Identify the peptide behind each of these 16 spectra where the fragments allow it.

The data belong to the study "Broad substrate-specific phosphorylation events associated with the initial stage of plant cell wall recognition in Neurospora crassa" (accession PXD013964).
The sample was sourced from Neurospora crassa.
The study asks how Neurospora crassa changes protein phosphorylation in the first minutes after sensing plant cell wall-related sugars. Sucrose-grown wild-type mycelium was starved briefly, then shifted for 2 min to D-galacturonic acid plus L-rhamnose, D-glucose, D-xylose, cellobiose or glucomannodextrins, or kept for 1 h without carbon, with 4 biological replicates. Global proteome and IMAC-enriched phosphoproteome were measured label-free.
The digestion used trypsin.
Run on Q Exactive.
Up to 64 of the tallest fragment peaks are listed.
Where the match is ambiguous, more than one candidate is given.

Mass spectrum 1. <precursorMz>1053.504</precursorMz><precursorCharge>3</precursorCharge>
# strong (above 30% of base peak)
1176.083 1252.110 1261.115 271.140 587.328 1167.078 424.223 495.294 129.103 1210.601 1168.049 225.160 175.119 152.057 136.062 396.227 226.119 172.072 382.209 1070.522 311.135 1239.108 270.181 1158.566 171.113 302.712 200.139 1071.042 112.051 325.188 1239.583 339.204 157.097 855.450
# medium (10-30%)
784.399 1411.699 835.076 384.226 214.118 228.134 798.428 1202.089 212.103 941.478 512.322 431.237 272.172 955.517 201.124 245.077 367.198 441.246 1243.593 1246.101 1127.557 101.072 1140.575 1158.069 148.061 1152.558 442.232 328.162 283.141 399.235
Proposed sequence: LGVNGVTS[Phospho]PNGSNSNLRPSSSPTGPNGVQAGR
Confidence: 0.95
Measured neutral mass: 3157.490 Da
Order not fixed by the main ion series: L1-G2, V6-S8, G11-N13, S14-L16, P18-S20, S21-T23, P25-N26, G27-V28, Q29-G31
Annotation: immonium Q at 101.072, b2 at 171.113, y1 at 175.119, b3 at 270.181, int(GVN) at 271.140, int(GVNG) at 328.162, b4-NH3 at 367.198, b4 at 384.226, b5-NH3 at 424.223, y4 at 431.237, b5 at 441.246, y6 at 587.328, y16^2+ at 784.399, y8 at 798.428, y9 at 855.450, y19^2+ at 941.478, y22^2+ at 1070.522, y23^2+ at 1127.557, y12 at 1140.575, y24-H2O^2+ at 1167.078, y24^2+ at 1176.083, y13-NH3 at 1210.601, y26-H3PO4^2+ at 1261.115, y15 at 1411.699

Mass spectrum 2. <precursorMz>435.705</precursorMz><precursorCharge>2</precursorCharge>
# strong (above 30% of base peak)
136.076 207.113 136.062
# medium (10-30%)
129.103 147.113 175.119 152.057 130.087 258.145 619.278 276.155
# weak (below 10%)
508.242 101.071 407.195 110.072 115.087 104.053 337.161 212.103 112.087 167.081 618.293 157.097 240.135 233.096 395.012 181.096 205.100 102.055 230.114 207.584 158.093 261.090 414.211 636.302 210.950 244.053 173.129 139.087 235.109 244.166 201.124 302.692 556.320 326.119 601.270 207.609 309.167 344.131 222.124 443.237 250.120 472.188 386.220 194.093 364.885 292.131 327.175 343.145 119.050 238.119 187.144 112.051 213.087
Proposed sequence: AYQTMEK
Confidence: 0.99
Measured neutral mass: 869.395 Da
Order not fixed by the main ion series: A1-Y2
Annotation: immonium Q at 101.071, immonium E at 102.055, immonium M at 104.053, y1-H2O at 129.103, y1-NH3 at 130.087, immonium Y at 136.076, y1 at 147.113, int(TM-CO) at 205.100, a2 at 207.113, int(QT-H2O) at 212.103, int(QT) at 230.114, int(TM) at 233.096, b2 at 235.109, y2-H2O at 258.145, int(ME) at 261.090, y2 at 276.155, int(YQ) at 292.131, y3 at 407.195, y4 at 508.242, y5-H2O at 618.293, y5-NH3 at 619.278, y5 at 636.302

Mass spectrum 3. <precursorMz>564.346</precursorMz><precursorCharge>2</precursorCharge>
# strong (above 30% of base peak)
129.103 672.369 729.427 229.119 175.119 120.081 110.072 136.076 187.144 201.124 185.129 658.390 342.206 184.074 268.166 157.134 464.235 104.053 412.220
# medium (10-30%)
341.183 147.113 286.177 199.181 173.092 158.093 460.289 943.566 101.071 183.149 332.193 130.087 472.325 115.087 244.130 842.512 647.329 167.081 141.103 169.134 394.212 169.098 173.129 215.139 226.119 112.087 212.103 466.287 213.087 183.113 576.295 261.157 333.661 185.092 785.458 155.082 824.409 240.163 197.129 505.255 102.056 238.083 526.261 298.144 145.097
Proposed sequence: IATIAGEIALR
Confidence: 0.90
Measured neutral mass: 1126.677 Da
Order not fixed by the main ion series: I1-A2, G6-E7, I8-L10
Annotation: immonium E at 102.056, immonium R-NH3 at 112.087, a2 at 157.134, y1-NH3 at 158.093, y1 at 175.119, b2 at 185.129, b3-H2O at 268.166, b3 at 286.177, y4 at 472.325, y6 at 658.390, y7 at 729.427, y8 at 842.512, y9 at 943.566

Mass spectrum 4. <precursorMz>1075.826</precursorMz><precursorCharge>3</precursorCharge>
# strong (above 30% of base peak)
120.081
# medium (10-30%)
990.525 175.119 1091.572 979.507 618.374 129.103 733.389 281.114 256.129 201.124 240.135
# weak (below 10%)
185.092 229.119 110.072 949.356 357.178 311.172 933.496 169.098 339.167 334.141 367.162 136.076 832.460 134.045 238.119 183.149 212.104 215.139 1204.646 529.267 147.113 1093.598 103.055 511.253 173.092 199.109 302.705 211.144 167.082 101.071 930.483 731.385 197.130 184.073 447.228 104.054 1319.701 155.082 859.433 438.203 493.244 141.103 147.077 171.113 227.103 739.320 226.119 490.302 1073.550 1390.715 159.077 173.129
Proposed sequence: ATTTAT[Phospho]PPHNDSADDLFADLTGTVDQTTIR
Confidence: 0.70
Alternative assignments: ATTTATPPHNDS[Phospho]ADDLFADLTGTVDQTTIR (confidence 0.10); anything else (confidence 0.20)
Measured neutral mass: 3224.456 Da
Annotation (best match): immonium Q at 101.071, immonium H at 110.072, immonium F at 120.081, b2-H2O at 155.082, int(SA) at 159.077, b2 at 173.092, int(TV-CO) at 173.129, y1 at 175.119, int(LT-H2O) at 197.130, int(TV) at 201.124, int(LT) at 215.139, int(DL) at 229.119, b3-H2O at 256.129, int(FAD) at 334.141, b4-H2O at 357.178, int(DLFA) at 447.228, y4 at 490.302, b6-H3PO4 at 529.267, y6 at 733.389, b15-H3PO4^2+ at 739.320, y7 at 832.460, y8 at 933.496, y9 at 990.525, y10-H2O at 1073.550, y10 at 1091.572, y11 at 1204.646, y12 at 1319.701, y13 at 1390.715

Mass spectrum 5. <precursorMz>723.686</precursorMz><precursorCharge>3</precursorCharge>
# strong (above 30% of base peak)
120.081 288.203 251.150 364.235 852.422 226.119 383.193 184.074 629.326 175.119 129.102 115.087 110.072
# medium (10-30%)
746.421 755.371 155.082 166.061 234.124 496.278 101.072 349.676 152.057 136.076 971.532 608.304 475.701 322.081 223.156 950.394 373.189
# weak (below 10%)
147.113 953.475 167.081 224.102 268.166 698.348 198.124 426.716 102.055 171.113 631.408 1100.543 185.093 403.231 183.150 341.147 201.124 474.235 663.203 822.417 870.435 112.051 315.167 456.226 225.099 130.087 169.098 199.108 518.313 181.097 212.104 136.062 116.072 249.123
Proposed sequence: IHIPGLDPQFTPGS[Phospho]PEDIR
Confidence: 0.99
Measured neutral mass: 2168.036 Da
Order not fixed by the main ion series: I1-H2, P4-G5, L6-D7, P8-Q9, F10-T11, P12-S14, P15-E16
Annotation: immonium Q at 101.072, immonium E at 102.055, immonium H at 110.072, immonium F at 120.081, int(PG) at 155.082, int(GL) at 171.113, y1 at 175.119, int(TP-H2O) at 181.097, int(PQ-CO) at 198.124, int(TP) at 199.108, a2 at 223.156, int(PQ) at 226.119, int(FT) at 249.123, b2 at 251.150, int(IPG) at 268.166, y2 at 288.203, y5^2+ at 315.167, int(PGS[Phospho]) at 322.081, int(DPQ) at 341.147, y6-H3PO4^2+ at 349.676, b3 at 364.235, int(PQF) at 373.189, int(PGLD) at 383.193, y3 at 403.231, y8-H3PO4^2+ at 426.716, int(PQFT) at 474.235, y8^2+ at 475.701, b5 at 518.313, int(PGLDPQ) at 608.304, y5 at 629.326, int(PGS[Phospho]PED) at 663.203, y6-H3PO4 at 698.348, b7 at 746.421, y7-H3PO4 at 755.371, y8-H3PO4 at 852.422, y8 at 950.394, y9-H3PO4 at 953.475, b9 at 971.532, y10-H3PO4 at 1100.543

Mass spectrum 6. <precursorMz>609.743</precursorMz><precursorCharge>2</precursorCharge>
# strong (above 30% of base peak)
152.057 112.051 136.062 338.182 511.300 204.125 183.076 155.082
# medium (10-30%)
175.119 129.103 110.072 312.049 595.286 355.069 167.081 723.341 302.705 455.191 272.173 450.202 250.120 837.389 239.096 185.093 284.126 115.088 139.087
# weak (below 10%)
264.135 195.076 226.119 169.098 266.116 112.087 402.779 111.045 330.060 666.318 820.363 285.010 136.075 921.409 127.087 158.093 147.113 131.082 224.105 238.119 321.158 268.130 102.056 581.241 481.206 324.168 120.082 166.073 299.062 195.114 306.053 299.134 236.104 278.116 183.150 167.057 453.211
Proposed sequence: [Acetyl]-S[Phospho]ATNGAAADYR
Confidence: 0.90
Alternative assignments: [Acetyl]-SAT[Phospho]NGAAADYR (confidence 0.10)
Measured neutral mass: 1217.471 Da
Order not fixed by the main ion series: S1-T3
Annotation (best match): immonium R-NH3 at 112.087, immonium Y at 136.075, y1-NH3 at 158.093, y1 at 175.119, b2-H3PO4 at 183.076, b3-H3PO4 at 284.126, y2-NH3 at 321.158, y2 at 338.182, y3 at 453.211, b5-H3PO4 at 455.191, y5 at 595.286, y6 at 666.318, y7 at 723.341, y8-NH3 at 820.363, y8 at 837.389, y9-NH3 at 921.409

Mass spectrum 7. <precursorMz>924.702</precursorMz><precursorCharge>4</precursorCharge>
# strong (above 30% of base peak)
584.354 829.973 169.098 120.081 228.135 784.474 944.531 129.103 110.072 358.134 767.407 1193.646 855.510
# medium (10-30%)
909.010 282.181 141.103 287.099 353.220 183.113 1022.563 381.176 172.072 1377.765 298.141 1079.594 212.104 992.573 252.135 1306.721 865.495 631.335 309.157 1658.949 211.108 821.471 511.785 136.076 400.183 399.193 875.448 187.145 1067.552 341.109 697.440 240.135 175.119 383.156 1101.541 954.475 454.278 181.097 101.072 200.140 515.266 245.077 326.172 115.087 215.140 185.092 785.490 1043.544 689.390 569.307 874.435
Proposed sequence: INGDAPS[Phospho]RPQT[Phospho]PAETLASAPALALNSHASLPSRPK
Confidence: 0.65
Alternative assignments: INGDAPSRPQT[Phospho]PAET[Phospho]LASAPALALNSHASLPSRPK (confidence 0.15); INGDAPS[Phospho]RPQTPAET[Phospho]LASAPALALNSHASLPSRPK (confidence 0.10)
Measured neutral mass: 3694.779 Da
Annotation (best match): immonium Q at 101.072, immonium H at 110.072, y1-H2O at 129.103, int(AP-CO) at 141.103, int(AP) at 169.098, int(NG) at 172.072, int(PS) at 185.092, int(TL-CO) at 187.145, a2 at 200.140, b2-NH3 at 211.108, int(TL) at 215.140, b2 at 228.135, int(APA) at 240.135, int(PAL) at 282.181, int(NGD) at 287.099, int(PAE) at 298.141, int(APAL) at 353.220, b4-NH3 at 383.156, int(PAET) at 399.193, b4 at 400.183, int(LPSR) at 454.278, y5 at 584.354, y13^2+ at 689.390, y6 at 697.440, y7 at 784.474, y16-NH3^2+ at 821.471, y16^2+ at 829.973, y8 at 855.510, y17^2+ at 865.495, y18^2+ at 909.010, y19^2+ at 944.531, y9 at 992.573, y10 at 1079.594, y11 at 1193.646, y12 at 1306.721, y13 at 1377.765, y16 at 1658.949

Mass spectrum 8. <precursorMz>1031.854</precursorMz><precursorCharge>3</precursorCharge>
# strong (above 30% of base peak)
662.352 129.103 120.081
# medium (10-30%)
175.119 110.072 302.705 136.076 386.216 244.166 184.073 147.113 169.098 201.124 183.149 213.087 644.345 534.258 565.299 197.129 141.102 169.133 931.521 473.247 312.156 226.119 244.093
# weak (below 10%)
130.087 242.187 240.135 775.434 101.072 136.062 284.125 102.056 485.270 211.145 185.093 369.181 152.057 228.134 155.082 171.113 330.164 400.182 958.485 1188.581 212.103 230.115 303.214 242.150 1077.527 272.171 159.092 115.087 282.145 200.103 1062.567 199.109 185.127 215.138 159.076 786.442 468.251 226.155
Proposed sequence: LKNEPVSS[Phospho]PMKLEAQLDAMGVIPPSSFK
Confidence: 0.65
Alternative assignments: LKNEPVS[Phospho]SPMKLEAQLDAMGVIPPSSFK (confidence 0.25)
Measured neutral mass: 3092.540 Da
Annotation (best match): immonium Q at 101.072, immonium E at 102.056, immonium F at 120.081, y1-H2O at 129.103, y1-NH3 at 130.087, y1 at 147.113, b2 at 242.187, int(PPS) at 282.145, y4 at 468.251, b4 at 485.270, y5 at 565.299, y6-H2O at 644.345, y6 at 662.352, y7 at 775.434, y9 at 931.521, y10 at 1062.567

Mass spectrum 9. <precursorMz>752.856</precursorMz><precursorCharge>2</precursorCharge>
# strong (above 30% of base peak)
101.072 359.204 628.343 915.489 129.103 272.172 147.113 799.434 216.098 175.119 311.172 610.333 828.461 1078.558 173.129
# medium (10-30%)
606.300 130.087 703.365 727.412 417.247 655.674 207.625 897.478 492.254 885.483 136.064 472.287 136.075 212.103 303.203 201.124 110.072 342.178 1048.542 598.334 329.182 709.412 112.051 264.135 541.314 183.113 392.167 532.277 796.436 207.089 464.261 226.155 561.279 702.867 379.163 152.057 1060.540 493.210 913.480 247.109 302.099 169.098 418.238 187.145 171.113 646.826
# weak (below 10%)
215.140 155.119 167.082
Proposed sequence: LSQYSTVSS[Phospho]IPSR
Confidence: 0.80
Alternative assignments: LSQYSTVS[Phospho]SIPSR (confidence 0.15)
Measured neutral mass: 1503.697 Da
Annotation (best match): immonium Q at 101.072, immonium Y at 136.075, a2 at 173.129, y1 at 175.119, b2-H2O at 183.113, b2 at 201.124, b3-H2O at 311.172, b3 at 329.182, y3-NH3 at 342.178, y3 at 359.204, int(SQY) at 379.163, y4 at 472.287, y5-H3PO4 at 541.314, y6-H3PO4 at 628.343, y7-H3PO4 at 727.412, y8-H3PO4 at 828.461, y9-H3PO4 at 915.489, y10-H3PO4 at 1078.558

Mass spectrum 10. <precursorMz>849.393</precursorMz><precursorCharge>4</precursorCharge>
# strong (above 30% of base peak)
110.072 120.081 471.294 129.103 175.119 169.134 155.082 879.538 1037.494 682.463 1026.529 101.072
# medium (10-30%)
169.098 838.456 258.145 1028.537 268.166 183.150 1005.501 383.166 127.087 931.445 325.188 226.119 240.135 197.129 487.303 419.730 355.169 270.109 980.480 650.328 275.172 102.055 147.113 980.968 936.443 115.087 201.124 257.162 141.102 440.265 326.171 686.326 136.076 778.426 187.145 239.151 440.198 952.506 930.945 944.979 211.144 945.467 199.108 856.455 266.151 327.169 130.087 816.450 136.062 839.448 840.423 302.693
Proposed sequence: SSAHGPLKSESEDT[Phospho]PGDATGHASSEPPTLPVQK
Confidence: 0.45
Alternative assignments: SSAHGPLKSES[Phospho]EDTPGDATGHASSEPPTLPVQK (confidence 0.20); SSAHGPLKS[Phospho]ESEDTPGDATGHASSEPPTLPVQK (confidence 0.15); anything else (confidence 0.20)
Measured neutral mass: 3393.543 Da
Annotation (best match): immonium Q at 101.072, immonium E at 102.055, immonium H at 110.072, y1-H2O at 129.103, y1-NH3 at 130.087, y1 at 147.113, y2-H2O at 257.162, y2-NH3 at 258.145, int(GPL) at 268.166, int(PGD) at 270.109, y2 at 275.172, int(PVQ) at 325.188, b4 at 383.166, y8^2+ at 440.265, y4 at 471.294, b7 at 650.328, b8 at 778.426, y8 at 879.538, y19^2+ at 944.979

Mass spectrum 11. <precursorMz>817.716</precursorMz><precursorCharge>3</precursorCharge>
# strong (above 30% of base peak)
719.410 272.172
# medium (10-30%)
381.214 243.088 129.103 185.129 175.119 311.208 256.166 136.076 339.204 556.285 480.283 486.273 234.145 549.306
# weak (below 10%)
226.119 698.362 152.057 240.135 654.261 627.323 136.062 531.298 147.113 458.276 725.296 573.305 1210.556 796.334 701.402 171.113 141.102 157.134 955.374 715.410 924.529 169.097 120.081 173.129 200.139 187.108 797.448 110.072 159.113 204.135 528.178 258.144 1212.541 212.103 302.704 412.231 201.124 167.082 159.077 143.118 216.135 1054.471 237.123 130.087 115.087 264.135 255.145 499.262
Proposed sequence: ALAPPS[Phospho]PSPSVGSVASAVAAGSGT[Phospho]PR
Confidence: 0.25
Alternative assignments: ALAPPSPS[Phospho]PSVGSVASAVAAGSGT[Phospho]PR (confidence 0.25); ALAPPSPSPSVGSVAS[Phospho]AVAAGSGT[Phospho]PR (confidence 0.15); ALAPPSPSPS[Phospho]VGSVASAVAAGSGT[Phospho]PR (confidence 0.05); anything else (confidence 0.30)
Measured neutral mass: 2450.126 Da
Annotation (best match): a2 at 157.134, y1 at 175.119, b2 at 185.129, int(SVA-H2O) at 240.135, y2-NH3 at 255.145, b3 at 256.166, int(SVA) at 258.144, y2 at 272.172, y4-H3PO4 at 412.231, y5-H3PO4 at 499.262, y6-H3PO4 at 556.285, y7-H3PO4 at 627.323, y6 at 654.261, y8-H3PO4 at 698.362, y7 at 725.296, y8 at 796.334, b13-H2O at 1210.556

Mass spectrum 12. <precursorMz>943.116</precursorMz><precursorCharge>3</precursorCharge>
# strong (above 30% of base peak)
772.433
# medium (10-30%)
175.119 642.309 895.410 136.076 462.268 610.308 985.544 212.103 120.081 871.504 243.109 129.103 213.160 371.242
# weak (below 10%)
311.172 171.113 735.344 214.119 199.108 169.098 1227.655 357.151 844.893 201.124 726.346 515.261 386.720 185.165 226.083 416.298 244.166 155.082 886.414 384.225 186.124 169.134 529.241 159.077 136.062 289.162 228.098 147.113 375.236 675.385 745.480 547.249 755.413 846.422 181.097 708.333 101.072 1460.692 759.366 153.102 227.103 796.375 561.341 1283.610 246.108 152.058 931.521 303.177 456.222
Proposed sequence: ISGTGSGTT[Phospho]PPGSTYGVNQNVPNVSSLR
Confidence: 0.35
Alternative assignments: ISGTGS[Phospho]GTTPPGSTYGVNQNVPNVSSLR (confidence 0.10); ISGTGSGT[Phospho]TPPGSTYGVNQNVPNVSSLR (confidence 0.10); ISGTGSGTTPPGS[Phospho]TYGVNQNVPNVSSLR (confidence 0.10); anything else (confidence 0.35)
Measured neutral mass: 2826.326 Da
Annotation (best match): immonium Q at 101.072, immonium Y at 136.076, y1 at 175.119, b2 at 201.124, int(SGT-H2O) at 228.098, int(SGT) at 246.108, int(NVP) at 311.172, int(NQN) at 357.151, y3 at 375.236, y7^2+ at 386.720, int(VNQN) at 456.222, y4 at 462.268, y5 at 561.341, y6 at 675.385, y7-NH3 at 755.413, y7 at 772.433, y8 at 871.504, y9 at 985.544, y11 at 1227.655

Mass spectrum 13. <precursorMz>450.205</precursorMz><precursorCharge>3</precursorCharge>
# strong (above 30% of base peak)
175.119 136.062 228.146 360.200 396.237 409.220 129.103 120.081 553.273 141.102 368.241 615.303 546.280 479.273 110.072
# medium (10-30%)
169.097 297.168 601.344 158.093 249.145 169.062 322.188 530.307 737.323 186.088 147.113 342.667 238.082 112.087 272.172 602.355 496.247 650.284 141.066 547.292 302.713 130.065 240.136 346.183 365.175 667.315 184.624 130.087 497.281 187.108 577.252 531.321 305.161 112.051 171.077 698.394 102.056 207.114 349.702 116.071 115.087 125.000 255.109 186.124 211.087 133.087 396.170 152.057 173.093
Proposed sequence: RAS[Phospho]VTSNGSSFR
Confidence: 0.99
Measured neutral mass: 1347.593 Da
Order not fixed by the main ion series: R1-A2, S3-S6
Annotation: immonium R-NH3 at 112.087, immonium F at 120.081, y1-NH3 at 158.093, y1 at 175.119, b2 at 228.146, b5-H3PO4^2+ at 249.145, b3-H3PO4 at 297.168, y2-NH3 at 305.161, y2 at 322.188, b4-H3PO4 at 396.237, y3 at 409.220, y4 at 496.247, b5-H3PO4 at 497.281, y5 at 553.273, b5-H2O at 577.252, y6-NH3 at 650.284, y6 at 667.315, y7-NH3 at 737.323

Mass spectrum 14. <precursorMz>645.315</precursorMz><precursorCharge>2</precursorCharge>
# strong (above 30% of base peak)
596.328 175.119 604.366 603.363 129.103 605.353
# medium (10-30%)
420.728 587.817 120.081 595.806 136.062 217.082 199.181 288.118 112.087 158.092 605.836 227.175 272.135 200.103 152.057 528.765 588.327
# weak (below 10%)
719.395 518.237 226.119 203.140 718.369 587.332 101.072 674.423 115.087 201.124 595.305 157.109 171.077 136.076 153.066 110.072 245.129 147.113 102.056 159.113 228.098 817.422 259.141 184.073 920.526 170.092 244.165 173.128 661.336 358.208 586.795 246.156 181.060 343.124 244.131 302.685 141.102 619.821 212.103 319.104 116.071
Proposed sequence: RDYT[Phospho]SLVVTR
Confidence: 0.80
Alternative assignments: RDYTS[Phospho]LVVTR (confidence 0.10)
Measured neutral mass: 1288.615 Da
Annotation (best match): immonium R-NH3 at 112.087, immonium Y at 136.076, y1-H2O at 157.109, y1-NH3 at 158.092, y1 at 175.119, y2-NH3 at 259.141, b2 at 272.135, b5-H2O^2+ at 343.124, y3-NH3 at 358.208, b4-H3PO4 at 518.237, precursor-H3PO4^2+ at 596.328, y6 at 674.423, b7-H3PO4 at 817.422, y8-H3PO4 at 920.526

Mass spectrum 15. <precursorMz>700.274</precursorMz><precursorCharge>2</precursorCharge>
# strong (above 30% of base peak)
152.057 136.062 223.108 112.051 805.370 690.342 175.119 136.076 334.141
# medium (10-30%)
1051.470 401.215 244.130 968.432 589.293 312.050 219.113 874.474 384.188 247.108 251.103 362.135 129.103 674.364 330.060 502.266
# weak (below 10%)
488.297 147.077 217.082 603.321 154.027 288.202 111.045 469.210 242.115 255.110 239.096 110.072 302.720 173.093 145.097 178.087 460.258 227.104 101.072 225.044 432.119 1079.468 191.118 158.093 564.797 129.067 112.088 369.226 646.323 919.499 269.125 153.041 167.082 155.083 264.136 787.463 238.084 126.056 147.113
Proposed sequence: SYT[Phospho]YDTSTPER
Confidence: 0.99
Measured neutral mass: 1398.533 Da
Order not fixed by the main ion series: S1-Y2, P9-E10
Annotation: immonium R-NH3 at 112.088, immonium Y at 136.076, y1-NH3 at 158.093, y1 at 175.119, int(DT) at 217.082, a2 at 223.108, int(PE) at 227.104, b2 at 251.103, b3-H3PO4 at 334.141, y3-NH3 at 384.188, y3 at 401.215, b3 at 432.119, y4 at 502.266, y5 at 589.293, y6 at 690.342, y7 at 805.370, y8 at 968.432, y9-H3PO4 at 1051.470

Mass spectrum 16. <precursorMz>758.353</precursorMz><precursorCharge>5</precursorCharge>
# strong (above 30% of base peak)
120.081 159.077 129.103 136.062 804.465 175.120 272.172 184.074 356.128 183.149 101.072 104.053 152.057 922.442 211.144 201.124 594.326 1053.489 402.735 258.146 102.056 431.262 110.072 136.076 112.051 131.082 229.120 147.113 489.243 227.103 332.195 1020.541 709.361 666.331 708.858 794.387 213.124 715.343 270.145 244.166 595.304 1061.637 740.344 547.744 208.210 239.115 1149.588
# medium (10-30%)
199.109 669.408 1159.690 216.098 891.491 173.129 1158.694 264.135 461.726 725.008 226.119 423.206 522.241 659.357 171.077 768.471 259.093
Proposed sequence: SAVPPPMTAAQQMPPPQS[Phospho]PEMASGAVEESPLYVNAK
Confidence: 0.60
Alternative assignments: SAVPPPMT[Phospho]AAQQMPPPQSPEMASGAVEESPLYVNAK (confidence 0.20); SAVPPPMTAAQQMPPPQSPEMAS[Phospho]GAVEESPLYVNAK (confidence 0.10)
Measured neutral mass: 3786.729 Da
Annotation (best match): immonium Q at 101.072, immonium E at 102.056, immonium M at 104.053, y1-H2O at 129.103, a2 at 131.082, immonium Y at 136.076, y1 at 147.113, b2 at 159.077, y2-NH3 at 201.124, int(ASG) at 216.098, b3 at 258.146, y3 at 332.195, y7^2+ at 402.735, int(PPPM) at 423.206, y4 at 431.262, y5 at 594.326, y7 at 804.465, y8 at 891.491, y9 at 1020.541, y10 at 1149.588